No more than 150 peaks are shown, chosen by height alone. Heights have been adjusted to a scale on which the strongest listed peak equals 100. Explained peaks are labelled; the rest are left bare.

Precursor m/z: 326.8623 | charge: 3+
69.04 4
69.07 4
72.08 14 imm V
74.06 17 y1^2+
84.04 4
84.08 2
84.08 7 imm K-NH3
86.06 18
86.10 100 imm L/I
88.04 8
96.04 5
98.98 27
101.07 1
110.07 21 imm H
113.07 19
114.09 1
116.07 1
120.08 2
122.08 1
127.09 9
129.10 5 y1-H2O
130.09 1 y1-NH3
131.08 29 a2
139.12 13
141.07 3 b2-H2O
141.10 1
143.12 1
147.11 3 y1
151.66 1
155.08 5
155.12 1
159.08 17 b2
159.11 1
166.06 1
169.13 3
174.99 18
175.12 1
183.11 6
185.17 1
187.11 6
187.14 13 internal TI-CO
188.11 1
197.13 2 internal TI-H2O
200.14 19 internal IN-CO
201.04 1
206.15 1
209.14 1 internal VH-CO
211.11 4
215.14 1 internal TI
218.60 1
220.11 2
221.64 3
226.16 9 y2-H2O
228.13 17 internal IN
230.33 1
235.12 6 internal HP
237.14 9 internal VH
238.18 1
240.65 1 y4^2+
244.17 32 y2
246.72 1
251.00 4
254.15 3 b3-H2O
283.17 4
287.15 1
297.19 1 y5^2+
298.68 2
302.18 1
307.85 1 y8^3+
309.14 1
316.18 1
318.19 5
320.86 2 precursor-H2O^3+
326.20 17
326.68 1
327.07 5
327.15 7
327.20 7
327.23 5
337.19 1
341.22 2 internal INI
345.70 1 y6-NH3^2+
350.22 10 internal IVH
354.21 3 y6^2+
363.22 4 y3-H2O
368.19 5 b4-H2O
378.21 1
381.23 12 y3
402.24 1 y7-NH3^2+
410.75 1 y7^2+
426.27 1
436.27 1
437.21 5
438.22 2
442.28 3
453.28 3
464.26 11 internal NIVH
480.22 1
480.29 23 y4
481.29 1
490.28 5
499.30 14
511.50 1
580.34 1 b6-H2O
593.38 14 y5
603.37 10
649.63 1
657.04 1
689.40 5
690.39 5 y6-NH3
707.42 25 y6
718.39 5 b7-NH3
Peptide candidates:
- GTINIVHPK 0.99
Modifications: none
Monoisotopic mass: 977.5658 Da
Precursor error: -0.8 ppm
Share of listed intensity explained: 61%
Cleavages seen: 8 of 8
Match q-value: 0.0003
Residues whose order the peaks leave open: none

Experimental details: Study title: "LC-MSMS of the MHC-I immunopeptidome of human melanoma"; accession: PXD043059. The sample analysed here came from Homo sapiens. The sample: extract: MHC class I immunoprecipitated peptides. Peptides analyzed as is, no protease digest. Measured on orbitrap.